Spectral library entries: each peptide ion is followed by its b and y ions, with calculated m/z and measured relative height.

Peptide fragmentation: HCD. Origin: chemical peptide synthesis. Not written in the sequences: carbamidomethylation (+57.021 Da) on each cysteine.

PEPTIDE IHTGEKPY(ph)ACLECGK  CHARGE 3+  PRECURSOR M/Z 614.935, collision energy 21
* 796.828 -> 100 (y13++)
* 251.150 -> 31 (b2+)
* 589.225 -> 16 (y9++)
* 746.304 -> 13 (y12++)
* 666.357 -> 5 (b6+)
* 352.198 -> 4 (b3+)
* 619.257 -> 3 (b10++)
* 740.321 -> 3 (b12++)
* 364.165 -> 2 (y3+)
* 606.292 -> 2 (y5+)
* 653.272 -> 2 (y10++)
* 865.357 -> 2 (y14++)
* 1177.442 -> 2 (y9+)
* 493.208 -> 1 (y4+)
* 539.242 -> 1 (b9++)
* 675.799 -> 1 (b11++)

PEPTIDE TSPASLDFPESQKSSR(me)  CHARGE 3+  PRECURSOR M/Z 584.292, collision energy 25
* 781.894 -> 100 (y14++)
* 697.849 -> 77 (y12++)
* 733.368 -> 35 (y13++)
* 540.278 -> 27 (y9++)
* 597.791 -> 23 (y10++)
* 189.087 -> 19 (b2+)
* 654.333 -> 19 (y11++)
* 466.743 -> 15 (y8++)
* 932.480 -> 12 (y8+)
* 353.696 -> 4 (y6++)

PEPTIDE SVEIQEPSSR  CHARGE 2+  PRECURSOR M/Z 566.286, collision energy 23
* 703.337 -> 100 (y6+)
* 446.236 -> 72 (y4+)
* 316.150 -> 71 (b3+)
* 945.464 -> 71 (y8+)
* 575.278 -> 56 (y5+)
* 816.421 -> 53 (y7+)
* 187.108 -> 52 (b2+)
* 473.235 -> 39 (y8++)
* 429.234 -> 30 (b4+)
* 557.293 -> 23 (b5+)
* 686.336 -> 20 (b6+)
* 408.714 -> 9 (y7++)
* 352.172 -> 7 (y6++)
* 522.770 -> 3 (y9++)
* 349.183 -> 2 (y3+)
* 175.119 -> 1 (y1+)
* 262.151 -> 1 (y2+)

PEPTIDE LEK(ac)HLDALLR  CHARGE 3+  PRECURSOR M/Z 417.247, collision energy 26
* 504.303 -> 100 (y8++)
* 568.825 -> 90 (y9++)
* 587.351 -> 53 (y5+)
* 419.251 -> 46 (y7++)
* 700.435 -> 38 (y6+)
* 472.324 -> 35 (y4+)
* 837.494 -> 25 (y7+)
* 550.298 -> 19 (b4+)
* 389.708 -> 16 (b6++)
* 175.119 -> 12 (y1+)
* 288.203 -> 12 (y2+)
* 401.287 -> 12 (y3+)
* 243.134 -> 10 (b2+)
* 275.653 -> 8 (b4++)
* 413.239 -> 6 (b3+)
* 849.446 -> 4 (b7+)
* 778.409 -> 3 (b6+)
* 962.531 -> 3 (b8+)
* 425.227 -> 2 (b7++)
* 350.721 -> 1 (y6++)

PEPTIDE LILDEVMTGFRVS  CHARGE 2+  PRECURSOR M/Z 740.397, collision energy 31
* 797.397 -> 100 (y7+)
* 227.175 -> 92 (b2+)
* 1253.620 -> 83 (y11+)
* 1140.535 -> 61 (y10+)
* 666.357 -> 55 (y6+)
* 896.466 -> 46 (y8+)
* 565.309 -> 41 (y5+)
* 1025.508 -> 28 (y9+)
* 361.219 -> 13 (y3+)
* 340.259 -> 10 (b3+)
* 455.286 -> 10 (b4+)
* 584.329 -> 10 (b5+)
* 508.288 -> 8 (y4+)
* 683.397 -> 6 (b6+)
* 205.118 -> 3 (y2+)
* 1366.703 -> 3 (y12+)
* 1275.677 -> 2 (b11+)
* 627.313 -> 1 (y11++)
* 814.438 -> 1 (b7+)

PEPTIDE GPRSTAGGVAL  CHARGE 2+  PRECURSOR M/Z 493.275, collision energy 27
* 783.411 -> 100 (b9+)
* 203.139 -> 57 (y2+)
* 684.342 -> 46 (b8+)
* 392.209 -> 33 (b9++)
* 854.448 -> 29 (b10+)
* 132.102 -> 20 (y1+)
* 427.728 -> 14 (b10++)
* 342.675 -> 8 (b8++)
* 570.299 -> 5 (b6+)
* 627.321 -> 5 (b7+)
* 499.262 -> 2 (b5+)
* 311.183 -> 1 (b3+)

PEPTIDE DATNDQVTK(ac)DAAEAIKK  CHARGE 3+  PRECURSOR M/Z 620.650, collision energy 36
* 845.473 -> 100 (y8+)
* 1116.626 -> 98 (y10+)
* 187.071 -> 73 (b2+)
* 730.446 -> 60 (y7+)
* 275.208 -> 49 (y2+)
* 1015.578 -> 44 (y9+)
* 659.409 -> 40 (y6+)
* 147.113 -> 38 (y1+)
* 459.329 -> 34 (y4+)
* 558.817 -> 34 (y10++)
* 1215.694 -> 29 (y11+)
* 388.292 -> 24 (y3+)
* 588.372 -> 23 (y5+)
* 288.119 -> 18 (b3+)
* 608.351 -> 16 (y11++)
* 508.293 -> 14 (y9++)
* 729.894 -> 7 (y13++)
* 786.915 -> 6 (y14++)
* 1458.780 -> 5 (y13+)